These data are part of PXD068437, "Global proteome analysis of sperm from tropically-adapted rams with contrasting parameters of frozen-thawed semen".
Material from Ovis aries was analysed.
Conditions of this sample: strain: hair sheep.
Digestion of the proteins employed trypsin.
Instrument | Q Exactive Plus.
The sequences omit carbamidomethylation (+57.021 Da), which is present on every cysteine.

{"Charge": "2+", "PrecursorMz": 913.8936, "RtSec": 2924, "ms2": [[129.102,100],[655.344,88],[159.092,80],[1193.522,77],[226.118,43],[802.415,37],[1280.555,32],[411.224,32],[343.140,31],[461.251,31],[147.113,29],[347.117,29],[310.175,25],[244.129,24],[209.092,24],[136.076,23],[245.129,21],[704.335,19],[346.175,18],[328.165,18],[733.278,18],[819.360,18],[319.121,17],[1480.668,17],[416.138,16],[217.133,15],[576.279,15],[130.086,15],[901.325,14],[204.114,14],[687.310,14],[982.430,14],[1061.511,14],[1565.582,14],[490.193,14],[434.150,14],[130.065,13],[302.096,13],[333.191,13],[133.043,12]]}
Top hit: WCSLSPNYDQDGAWK
Estimated confidence: 99%
Other contenders: none
Mods: only the fixed ones
Formula: C81H111N21O26S
Precursor error: -0.2 ppm
Cleavages seen: 11 of 14
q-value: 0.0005
Precursor neutral mass: 1825.773 Da
Termini: one end was not made by the enzyme
Order not shown by the fragments: W1-C2, P6-N7, G12-A13
Ion assignments: 129.102 y1-18; 130.086 y1-17; 133.043 immonium C(cam); 136.076 immonium Y; 147.113 y1; 159.092 immonium W; 319.121 a2; 333.191 y2; 347.117 b2; 416.138 b3-18; 434.150 b3; 461.251 y4; 490.193 int. PNYD; 576.279 y5; 687.310 y6-17; 704.335 y6; 733.278 int. PNYDQD; 819.360 y7; 982.430 y8; 1193.522 y10; 1280.555 y11; 1480.668 y13